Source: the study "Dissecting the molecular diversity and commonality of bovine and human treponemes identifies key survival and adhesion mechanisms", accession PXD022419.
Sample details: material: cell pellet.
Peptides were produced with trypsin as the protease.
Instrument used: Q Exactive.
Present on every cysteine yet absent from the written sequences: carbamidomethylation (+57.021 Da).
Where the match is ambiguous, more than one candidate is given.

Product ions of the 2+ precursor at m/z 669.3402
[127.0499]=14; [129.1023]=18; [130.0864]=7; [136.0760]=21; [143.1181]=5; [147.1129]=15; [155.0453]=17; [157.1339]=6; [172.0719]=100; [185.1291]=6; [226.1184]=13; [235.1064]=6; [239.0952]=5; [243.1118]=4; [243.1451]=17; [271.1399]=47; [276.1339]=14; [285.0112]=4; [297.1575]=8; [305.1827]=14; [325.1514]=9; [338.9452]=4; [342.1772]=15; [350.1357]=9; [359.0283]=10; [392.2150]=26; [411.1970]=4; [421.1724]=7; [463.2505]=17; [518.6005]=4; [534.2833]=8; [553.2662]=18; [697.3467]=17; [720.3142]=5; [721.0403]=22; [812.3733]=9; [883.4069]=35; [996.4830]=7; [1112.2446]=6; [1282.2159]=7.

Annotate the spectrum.
172.0719,b2
271.1399,b3
883.4069,y9
392.2150,y4
136.0760,Imm-Y
129.1023,y1-H2O
697.3467,y7
463.2505,y5
155.0453,b2-NH3
243.1451,a3
342.1772,b4
147.1129,y1
305.1827,y3
350.1357,ADY internal
325.1514,b4-NH3
812.3733,y8
534.2833,y6
421.1724,ADYA internal
996.4830,y10
130.0864,y1-NH3
185.1291,AI internal
157.1339,AI-CO internal
235.1064,YA internal

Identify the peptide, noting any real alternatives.
1. GNVAIADYAASGTK 99%

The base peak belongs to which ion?
The signal at m/z 172.0719 is annotated b2: the first 2 residues (GN), charge 1+.

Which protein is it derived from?
Putative L-ribulose-5-phosphate 4-epimerase (TPHV1_80108, A0A0B7H281, Treponema phagedenis), residues 342 to 355; the same sequence is also encoded elsewhere (other genes: 1).